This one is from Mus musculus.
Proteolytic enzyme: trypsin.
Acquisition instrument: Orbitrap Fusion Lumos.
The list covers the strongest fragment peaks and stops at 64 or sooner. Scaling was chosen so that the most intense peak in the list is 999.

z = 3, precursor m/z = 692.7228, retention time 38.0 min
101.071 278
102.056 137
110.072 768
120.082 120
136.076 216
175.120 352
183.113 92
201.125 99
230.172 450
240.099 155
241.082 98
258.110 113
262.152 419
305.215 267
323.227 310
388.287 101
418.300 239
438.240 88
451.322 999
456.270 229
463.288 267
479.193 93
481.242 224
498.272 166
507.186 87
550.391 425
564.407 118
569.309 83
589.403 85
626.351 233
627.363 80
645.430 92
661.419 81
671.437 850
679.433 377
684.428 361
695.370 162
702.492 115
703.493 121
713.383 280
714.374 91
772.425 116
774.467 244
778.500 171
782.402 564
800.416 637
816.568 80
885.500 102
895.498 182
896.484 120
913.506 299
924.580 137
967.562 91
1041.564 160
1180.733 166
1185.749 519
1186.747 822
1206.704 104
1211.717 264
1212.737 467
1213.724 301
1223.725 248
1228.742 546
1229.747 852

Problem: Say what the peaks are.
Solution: 451.322 is y(1) +K[TMTpro] | 550.391 is y(2) +V | 679.433 is y(3) +E | 778.500 is y(4) +V | 463.288 is b(2) +[TMTpro]-GT | 626.351 is b(3) +Y | 713.383 is b(4) +S | 800.416 is b(5) +S | 913.506 is b(6) +L | 1041.564 is b(7) +Q | 661.419 is y(3)-H2O | 695.370 is b(4)-H2O | 782.402 is b(5)-H2O | 895.498 is b(6)-H2O | 772.425 is a(5) | 885.500 is a(6) | 101.071 is imm. Q | 102.056 is imm. E | 136.076 is imm. Y | 305.215 is cleaved tag

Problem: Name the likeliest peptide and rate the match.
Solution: {"[TMTpro]-GTYSSLQQEVEVK[TMTpro]": "secure, 99%"}